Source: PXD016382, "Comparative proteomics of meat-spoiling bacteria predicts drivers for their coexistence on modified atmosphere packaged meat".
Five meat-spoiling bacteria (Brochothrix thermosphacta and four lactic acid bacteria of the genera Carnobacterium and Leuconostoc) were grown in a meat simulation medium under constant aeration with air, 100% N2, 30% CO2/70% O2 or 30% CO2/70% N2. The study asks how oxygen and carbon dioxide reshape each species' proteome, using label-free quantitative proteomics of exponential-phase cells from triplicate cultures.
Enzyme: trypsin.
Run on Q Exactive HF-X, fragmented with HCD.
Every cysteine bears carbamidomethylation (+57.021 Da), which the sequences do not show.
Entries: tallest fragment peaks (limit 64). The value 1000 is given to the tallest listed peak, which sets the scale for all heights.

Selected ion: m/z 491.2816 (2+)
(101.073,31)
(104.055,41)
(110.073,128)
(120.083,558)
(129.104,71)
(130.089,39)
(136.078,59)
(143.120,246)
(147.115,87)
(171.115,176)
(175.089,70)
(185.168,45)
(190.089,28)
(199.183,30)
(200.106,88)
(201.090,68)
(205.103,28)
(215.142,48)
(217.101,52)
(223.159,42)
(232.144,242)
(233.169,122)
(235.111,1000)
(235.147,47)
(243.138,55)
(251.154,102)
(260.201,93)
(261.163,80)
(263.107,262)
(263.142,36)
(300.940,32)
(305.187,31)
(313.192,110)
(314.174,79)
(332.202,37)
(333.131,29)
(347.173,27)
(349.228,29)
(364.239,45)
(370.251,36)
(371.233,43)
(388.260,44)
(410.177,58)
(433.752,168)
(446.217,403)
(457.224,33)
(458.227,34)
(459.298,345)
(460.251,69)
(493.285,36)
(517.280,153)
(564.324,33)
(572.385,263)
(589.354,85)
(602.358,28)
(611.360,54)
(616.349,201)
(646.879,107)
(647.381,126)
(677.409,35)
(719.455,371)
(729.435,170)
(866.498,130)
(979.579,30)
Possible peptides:
1. DFFIAQIK, probability 99%
Mass error: +15.8 ppm | Intensity explained: 50% | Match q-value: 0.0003 | Source protein: N-acetylmuramoyl-L-alanine amidase (CNY62_01425, A0A1D2L711) | Location: 166-173 | Taxon: Brochothrix thermosphacta | Precursor neutral mass: 980.549 Da | Order taken from the database: D1-F2
Assignments: 101.073 (imm. Q), 120.083 (imm. F), 129.104 (y1-H2O), 130.089 (y1-NH3), 147.115 (y1), 200.106 (int. AQ), 233.169 (int. FI-CO), 235.111 (a2), 260.201 (y2), 261.163 (int. FI), 263.107 (b2), 313.192 (int. IAQ), 332.202 (int. FIA), 370.251 (y3-H2O), 371.233 (y3-NH3), 388.260 (y3), 410.177 (b3), 459.298 (y4), 572.385 (y5), 719.455 (y6)